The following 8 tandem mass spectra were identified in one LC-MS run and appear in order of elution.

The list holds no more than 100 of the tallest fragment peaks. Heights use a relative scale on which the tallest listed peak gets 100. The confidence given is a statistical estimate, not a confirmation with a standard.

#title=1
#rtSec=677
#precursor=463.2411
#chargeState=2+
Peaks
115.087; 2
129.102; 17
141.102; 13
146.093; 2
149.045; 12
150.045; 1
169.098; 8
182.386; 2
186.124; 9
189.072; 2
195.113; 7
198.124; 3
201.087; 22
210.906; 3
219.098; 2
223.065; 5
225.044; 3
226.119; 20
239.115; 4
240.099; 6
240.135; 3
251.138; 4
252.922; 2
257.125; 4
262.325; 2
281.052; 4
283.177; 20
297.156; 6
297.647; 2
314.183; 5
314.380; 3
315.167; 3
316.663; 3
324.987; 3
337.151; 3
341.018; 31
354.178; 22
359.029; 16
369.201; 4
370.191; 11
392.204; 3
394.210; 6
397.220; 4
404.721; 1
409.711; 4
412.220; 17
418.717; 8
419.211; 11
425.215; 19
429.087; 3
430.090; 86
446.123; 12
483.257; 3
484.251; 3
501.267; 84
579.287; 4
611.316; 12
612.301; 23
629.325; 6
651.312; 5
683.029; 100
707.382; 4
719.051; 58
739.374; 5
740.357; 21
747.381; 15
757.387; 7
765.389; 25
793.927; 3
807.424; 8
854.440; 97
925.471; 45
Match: APQQPGKEA
Posterior probability: 99%
Assignments: 854.440: y(8), 501.267: y(5), 925.471: parent, 612.301: y(6)-NH3, 354.178: int(PQQ), 201.087: y(2)-H2O, 740.357: y(7)-NH3, 283.177: int(PGK), 425.215: b(4), 412.220: int(PGKE), 141.102: a(2), 611.316: y(6)-H2O, 419.211: y(8)-NH3²⁺, 370.191: y(7)-H2O²⁺, 418.717: b(8)²⁺, 169.098: b(2), 757.387: y(7), 629.325: y(6), 297.156: b(3), 739.374: y(7)-H2O, 251.138: y(5)²⁺, 397.220: a(4), 707.382: b(7), 579.287: b(6), 409.711: b(8)-H2O²⁺, 483.257: y(5)-H2O, 315.167: y(6)²⁺, 219.098: y(2)

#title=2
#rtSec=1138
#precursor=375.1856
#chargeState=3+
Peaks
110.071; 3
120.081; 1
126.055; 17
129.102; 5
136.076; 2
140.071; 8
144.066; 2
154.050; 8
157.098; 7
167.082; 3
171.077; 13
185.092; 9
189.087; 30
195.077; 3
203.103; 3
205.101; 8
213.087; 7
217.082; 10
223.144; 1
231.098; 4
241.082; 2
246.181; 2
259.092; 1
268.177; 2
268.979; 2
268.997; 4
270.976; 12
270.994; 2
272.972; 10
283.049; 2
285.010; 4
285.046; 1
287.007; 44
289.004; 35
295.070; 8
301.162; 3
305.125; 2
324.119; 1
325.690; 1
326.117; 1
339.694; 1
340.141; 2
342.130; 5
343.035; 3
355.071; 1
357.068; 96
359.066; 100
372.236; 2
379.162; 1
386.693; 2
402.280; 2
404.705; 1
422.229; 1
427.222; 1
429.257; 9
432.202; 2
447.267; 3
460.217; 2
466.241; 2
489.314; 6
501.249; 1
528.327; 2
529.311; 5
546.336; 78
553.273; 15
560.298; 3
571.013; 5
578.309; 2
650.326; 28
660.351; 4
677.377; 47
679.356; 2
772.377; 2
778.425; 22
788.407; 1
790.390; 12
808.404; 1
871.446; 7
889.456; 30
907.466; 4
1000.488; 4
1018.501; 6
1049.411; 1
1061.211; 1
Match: SEETMGSRKV
Posterior probability: 99%
Assignments: 546.336: y(5), 677.377: y(6), 889.456: y(8)-H2O, 189.087: a(2), 778.425: y(7), 217.082: b(2), 429.257: int(GSRK), 489.314: y(4), 1018.501: y(9)-H2O, 529.311: y(5)-NH3, 907.466: y(8), 660.351: y(6)-NH3, 301.162: int(GSR), 246.181: y(2), 528.327: y(5)-H2O, 402.280: y(3), 372.236: int(SRK), 432.202: int(MGSR)

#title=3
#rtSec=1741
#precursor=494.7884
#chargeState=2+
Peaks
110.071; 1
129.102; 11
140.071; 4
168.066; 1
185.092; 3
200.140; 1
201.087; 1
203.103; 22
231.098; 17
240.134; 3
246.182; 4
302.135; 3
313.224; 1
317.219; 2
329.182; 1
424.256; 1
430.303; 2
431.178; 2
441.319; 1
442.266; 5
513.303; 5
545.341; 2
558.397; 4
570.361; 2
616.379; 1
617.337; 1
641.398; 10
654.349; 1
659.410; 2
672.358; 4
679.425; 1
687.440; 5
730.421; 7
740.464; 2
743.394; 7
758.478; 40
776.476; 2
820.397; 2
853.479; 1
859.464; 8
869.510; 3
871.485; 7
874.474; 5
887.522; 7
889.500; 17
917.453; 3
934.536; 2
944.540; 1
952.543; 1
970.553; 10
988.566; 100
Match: TEAEKIAKV
Posterior probability: 99%
Assignments: 988.566: parent, 758.478: y(7), 203.103: a(2), 231.098: b(2), 743.394: b(7), 871.485: b(8), 887.522: y(8), 687.440: y(6), 442.266: int(AEKI), 558.397: y(5), 672.358: b(6), 246.182: y(2), 869.510: y(8)-H2O, 302.135: b(3), 317.219: y(3), 430.303: y(4), 740.464: y(7)-H2O, 431.178: b(4), 654.349: b(6)-H2O, 329.182: int(AEK), 853.479: b(8)-H2O, 441.319: int(KIAK), 313.224: int(KIA)
Further peaks fit a co-eluting peptide: KENAGTVRI, 2+, precursor 494.28. Ions: 545.341: y(5), 616.379: y(6), 730.421: y(7), 859.464: y(8)

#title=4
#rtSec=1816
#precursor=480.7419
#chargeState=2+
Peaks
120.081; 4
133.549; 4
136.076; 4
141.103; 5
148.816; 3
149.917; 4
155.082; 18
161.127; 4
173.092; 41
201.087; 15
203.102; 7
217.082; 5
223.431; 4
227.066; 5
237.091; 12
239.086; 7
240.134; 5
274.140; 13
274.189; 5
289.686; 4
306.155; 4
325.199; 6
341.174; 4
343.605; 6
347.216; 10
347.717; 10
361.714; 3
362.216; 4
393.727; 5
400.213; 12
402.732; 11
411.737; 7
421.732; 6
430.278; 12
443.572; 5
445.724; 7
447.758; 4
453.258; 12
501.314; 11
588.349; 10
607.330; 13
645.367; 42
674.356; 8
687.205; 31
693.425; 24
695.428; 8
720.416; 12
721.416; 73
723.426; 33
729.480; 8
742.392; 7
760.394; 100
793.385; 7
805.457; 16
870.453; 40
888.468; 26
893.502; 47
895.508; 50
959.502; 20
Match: AEDGSAGVRV
Posterior probability: 99%
Assignments: 760.394: y(8), 645.367: y(7), 173.092: a(2), 201.087: b(2), 430.278: y(4), 501.314: y(5), 588.349: y(6), 742.392: y(8)-H2O, 274.189: y(2)

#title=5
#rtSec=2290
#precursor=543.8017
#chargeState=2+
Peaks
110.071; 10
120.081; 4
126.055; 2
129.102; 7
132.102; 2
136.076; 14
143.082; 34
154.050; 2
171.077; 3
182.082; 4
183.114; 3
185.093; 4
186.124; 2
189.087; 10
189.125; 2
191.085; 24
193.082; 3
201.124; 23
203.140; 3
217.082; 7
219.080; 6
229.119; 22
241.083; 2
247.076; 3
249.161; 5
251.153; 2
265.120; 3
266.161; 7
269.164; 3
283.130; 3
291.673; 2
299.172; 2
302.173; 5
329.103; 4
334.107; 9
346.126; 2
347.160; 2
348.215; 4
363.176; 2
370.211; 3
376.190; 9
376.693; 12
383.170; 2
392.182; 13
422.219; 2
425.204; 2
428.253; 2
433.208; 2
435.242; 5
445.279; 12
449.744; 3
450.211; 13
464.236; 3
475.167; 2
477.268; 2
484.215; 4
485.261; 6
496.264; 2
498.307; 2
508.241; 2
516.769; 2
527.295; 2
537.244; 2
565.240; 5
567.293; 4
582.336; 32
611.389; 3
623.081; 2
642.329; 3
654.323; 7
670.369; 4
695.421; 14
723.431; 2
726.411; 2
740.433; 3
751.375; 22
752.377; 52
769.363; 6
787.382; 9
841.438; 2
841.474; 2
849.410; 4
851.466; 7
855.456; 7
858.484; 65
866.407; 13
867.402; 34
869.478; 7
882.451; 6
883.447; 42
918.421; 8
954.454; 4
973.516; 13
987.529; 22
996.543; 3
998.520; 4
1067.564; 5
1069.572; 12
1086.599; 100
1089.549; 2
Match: VEYIHKQGI
Posterior probability: 99%
Assignments: 1086.599: parent, 858.484: y(7), 582.336: y(5), 201.124: a(2), 987.529: y(8), 229.119: b(2), 136.076: Imm-Y, 695.421: y(6), 392.182: b(3), 445.279: y(4), 110.071: Imm-H, 485.261: y(8)-H2O²⁺, 348.215: y(6)²⁺, 642.329: b(5), 449.744: b(7)²⁺, 291.673: y(5)²⁺, 299.172: y(3)-H2O, 132.102: y(1), 189.125: y(2), 428.253: y(4)-NH3
Further peaks fit a co-eluting peptide: SEEELKTHI, 2+, precursor 543.28. Ions: 217.082: b(2), 269.164: y(2), 346.126: b(3), 370.211: y(3), 475.167: b(4), 498.307: y(4), 611.389: y(5), 740.433: y(6), 869.478: y(7), 954.454: b(8), 998.520: y(8)

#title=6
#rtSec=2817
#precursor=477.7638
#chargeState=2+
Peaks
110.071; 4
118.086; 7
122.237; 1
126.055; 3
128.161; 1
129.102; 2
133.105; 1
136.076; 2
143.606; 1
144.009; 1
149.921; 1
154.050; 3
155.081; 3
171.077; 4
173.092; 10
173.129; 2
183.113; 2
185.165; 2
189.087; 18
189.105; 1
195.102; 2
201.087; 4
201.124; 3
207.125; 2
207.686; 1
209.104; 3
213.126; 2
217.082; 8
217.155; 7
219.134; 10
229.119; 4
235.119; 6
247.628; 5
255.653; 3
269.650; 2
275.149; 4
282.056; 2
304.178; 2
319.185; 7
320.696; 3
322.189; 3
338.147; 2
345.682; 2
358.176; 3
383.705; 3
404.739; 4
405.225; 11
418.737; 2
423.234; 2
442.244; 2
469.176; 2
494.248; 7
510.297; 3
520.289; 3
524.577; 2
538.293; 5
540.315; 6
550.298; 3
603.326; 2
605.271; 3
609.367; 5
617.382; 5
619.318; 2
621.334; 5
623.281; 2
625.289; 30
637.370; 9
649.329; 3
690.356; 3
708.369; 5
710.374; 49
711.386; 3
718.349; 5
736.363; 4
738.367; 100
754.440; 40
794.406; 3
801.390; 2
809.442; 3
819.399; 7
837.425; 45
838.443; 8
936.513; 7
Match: AEHRMLVV
Posterior probability: 99%
Assignments: 738.367: b(6), 710.374: a(6), 754.440: y(6), 625.289: b(5), 173.092: a(2), 217.155: y(2), 118.086: y(1), 494.248: b(4), 617.382: y(5), 538.293: int(HRML), 247.628: b(4)²⁺, 201.087: b(2), 110.071: Imm-H, 338.147: b(3), 442.244: y(7)²⁺
Further peaks fit a co-eluting peptide: SETPHALTV, 2+, precursor 477.75. Ions: 217.082: b(2), 219.134: y(2), 540.315: y(5), 623.281: b(6), 637.370: y(6), 736.363: b(7)

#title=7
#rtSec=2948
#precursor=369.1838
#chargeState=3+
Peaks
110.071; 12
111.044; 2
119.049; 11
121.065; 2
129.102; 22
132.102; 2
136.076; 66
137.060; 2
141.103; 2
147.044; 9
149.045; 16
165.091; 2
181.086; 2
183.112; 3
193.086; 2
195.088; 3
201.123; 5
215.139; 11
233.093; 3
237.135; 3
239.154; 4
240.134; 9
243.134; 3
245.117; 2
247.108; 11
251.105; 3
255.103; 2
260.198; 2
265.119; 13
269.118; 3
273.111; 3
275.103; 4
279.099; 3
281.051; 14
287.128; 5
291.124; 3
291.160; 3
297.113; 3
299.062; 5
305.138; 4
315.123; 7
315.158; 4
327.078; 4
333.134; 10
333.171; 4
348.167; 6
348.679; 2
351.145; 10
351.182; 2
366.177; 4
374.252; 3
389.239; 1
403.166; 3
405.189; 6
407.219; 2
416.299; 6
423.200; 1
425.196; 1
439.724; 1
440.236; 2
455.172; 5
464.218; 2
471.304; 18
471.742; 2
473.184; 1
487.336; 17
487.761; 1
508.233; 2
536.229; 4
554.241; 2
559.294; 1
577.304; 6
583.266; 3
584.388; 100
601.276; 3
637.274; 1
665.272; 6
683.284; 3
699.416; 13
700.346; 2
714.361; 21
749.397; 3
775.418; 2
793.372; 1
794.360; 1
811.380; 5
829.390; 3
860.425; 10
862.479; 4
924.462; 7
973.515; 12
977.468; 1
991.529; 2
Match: YEVHGMEKI
Posterior probability: 99%
Assignments: 136.076: Imm-Y, 714.361: y(6), 110.071: Imm-H, 924.462: y(8)-H2O, 348.167: int(EVH-H2O), 577.304: y(5), 455.172: int(HGME), 275.103: b(2)-H2O, 366.177: int(EVH), 132.102: y(1), 471.742: y(8)²⁺, 260.198: y(2), 348.679: y(6)-H2O²⁺, 407.219: y(7)²⁺, 425.196: int(VHGM), 559.294: y(5)-H2O, 389.239: y(3), 423.200: int(EVHG)
Further peaks fit a co-eluting peptide: LEYDPAKRI, 3+, precursor 368.87. Ions: 243.134: b(2), 416.299: y(3), 487.336: y(4), 584.388: y(5), 699.416: y(6), 862.479: y(7), 973.515: b(8), 991.529: y(8)

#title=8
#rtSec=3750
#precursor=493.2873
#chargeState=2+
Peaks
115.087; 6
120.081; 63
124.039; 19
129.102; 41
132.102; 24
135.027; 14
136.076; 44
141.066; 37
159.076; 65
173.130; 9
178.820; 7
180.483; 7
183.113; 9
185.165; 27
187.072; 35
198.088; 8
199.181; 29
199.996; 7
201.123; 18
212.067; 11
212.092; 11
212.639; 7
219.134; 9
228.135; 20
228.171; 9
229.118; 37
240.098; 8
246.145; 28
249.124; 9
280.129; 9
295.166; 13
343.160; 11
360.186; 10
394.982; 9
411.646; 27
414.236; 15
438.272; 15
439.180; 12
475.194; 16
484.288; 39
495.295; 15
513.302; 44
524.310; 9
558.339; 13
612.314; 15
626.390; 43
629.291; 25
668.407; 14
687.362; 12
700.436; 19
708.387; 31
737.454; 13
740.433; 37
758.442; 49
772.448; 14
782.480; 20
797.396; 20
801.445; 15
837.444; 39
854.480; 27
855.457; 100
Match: GEVKVLNNI
Posterior probability: 99%
Assignments: 159.076: a(2), 513.302: b(5), 626.390: b(6), 837.444: b(8)-NH3, 484.288: parent-H2O²⁺, 229.118: y(2)-NH3, 740.433: b(7), 187.072: b(2), 246.145: y(2), 854.480: b(8), 132.102: y(1), 782.480: y(7)-NH3, 228.135: y(2)-H2O, 700.436: y(6), 414.236: b(4), 495.295: b(5)-H2O, 343.160: y(3)-NH3, 360.186: y(3)

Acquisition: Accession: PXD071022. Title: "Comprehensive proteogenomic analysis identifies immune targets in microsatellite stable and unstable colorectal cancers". The material is from Homo sapiens. Sample details: material: primary tumor tissue (large intestine); clinical group: mucinous adenocarcinoma; extract: HLA class I peptides (W6/32 immunoprecipitation). Proteolytic digestion was not part of the sample preparation. Instrument: Orbitrap Ascend.